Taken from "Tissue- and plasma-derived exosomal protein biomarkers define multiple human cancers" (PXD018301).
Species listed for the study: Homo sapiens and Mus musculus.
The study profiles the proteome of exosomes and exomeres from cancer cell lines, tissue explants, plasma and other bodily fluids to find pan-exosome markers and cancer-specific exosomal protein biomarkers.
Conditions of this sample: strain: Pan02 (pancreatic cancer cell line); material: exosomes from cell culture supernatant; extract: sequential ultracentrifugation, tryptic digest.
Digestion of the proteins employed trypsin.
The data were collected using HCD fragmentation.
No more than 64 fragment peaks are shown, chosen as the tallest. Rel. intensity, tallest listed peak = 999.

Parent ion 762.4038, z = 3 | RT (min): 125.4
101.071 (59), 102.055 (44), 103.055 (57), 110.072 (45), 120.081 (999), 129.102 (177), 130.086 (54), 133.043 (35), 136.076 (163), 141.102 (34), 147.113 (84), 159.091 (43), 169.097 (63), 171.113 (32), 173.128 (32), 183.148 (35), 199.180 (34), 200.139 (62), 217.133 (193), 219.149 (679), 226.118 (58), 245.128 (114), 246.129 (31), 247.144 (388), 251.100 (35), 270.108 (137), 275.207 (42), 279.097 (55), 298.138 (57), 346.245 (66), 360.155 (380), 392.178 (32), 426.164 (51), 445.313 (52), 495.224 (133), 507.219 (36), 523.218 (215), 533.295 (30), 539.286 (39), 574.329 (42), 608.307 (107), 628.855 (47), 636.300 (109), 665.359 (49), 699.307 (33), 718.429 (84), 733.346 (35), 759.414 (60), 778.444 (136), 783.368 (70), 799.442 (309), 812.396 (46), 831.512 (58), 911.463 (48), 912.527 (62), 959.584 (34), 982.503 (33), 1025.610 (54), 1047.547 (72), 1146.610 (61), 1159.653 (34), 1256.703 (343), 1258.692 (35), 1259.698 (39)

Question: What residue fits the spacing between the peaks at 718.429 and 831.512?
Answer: They sit 113.083 apart, and that matches leucine or isoleucine (L/I) (residue mass 113.084).

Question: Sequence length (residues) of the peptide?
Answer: A total of 19 residues.

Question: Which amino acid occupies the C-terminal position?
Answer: Lysine, symbol K.

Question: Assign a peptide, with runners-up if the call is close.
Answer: {"FVFPFDYLPAEQLC(+57.02)IVAKK": "99%"}

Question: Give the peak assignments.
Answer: [(147.113, "y(1)"), (275.207, "y(2)"), (346.245, "y(3)"), (445.313, "y(4)"), (718.429, "y(6)"), (831.512, "y(7)"), (1159.653, "y(10)"), (1256.703, "y(11)"), (628.855, "y(11)(2+)"), (247.144, "b(2)"), (129.102, "y(1)-H2O"), (130.086, "y(1)-NH3"), (219.149, "a(2)"), (141.102, "internal PA-CO"), (169.097, "internal PA"), (171.113, "internal VA"), (200.139, "internal AK"), (217.133, "internal FP-CO"), (245.128, "internal FP"), (279.097, "internal DY"), (298.138, "internal PAE"), (360.155, "internal PFD"), (392.178, "internal DYL"), (426.164, "internal FDY"), (523.218, "internal PFDY"), (539.286, "internal PAEQL"), (636.300, "internal PFDYL"), (101.071, "Imm-Q"), (102.055, "Imm-E"), (120.081, "Imm-F"), (133.043, "Imm-C(cam)"), (136.076, "Imm-Y")]

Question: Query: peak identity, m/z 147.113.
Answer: m/z 147.113 is y(1): the last residue (K), charge 1+.

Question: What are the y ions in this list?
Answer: y1, y2, y3, y4, y6, y7, y10 and y11.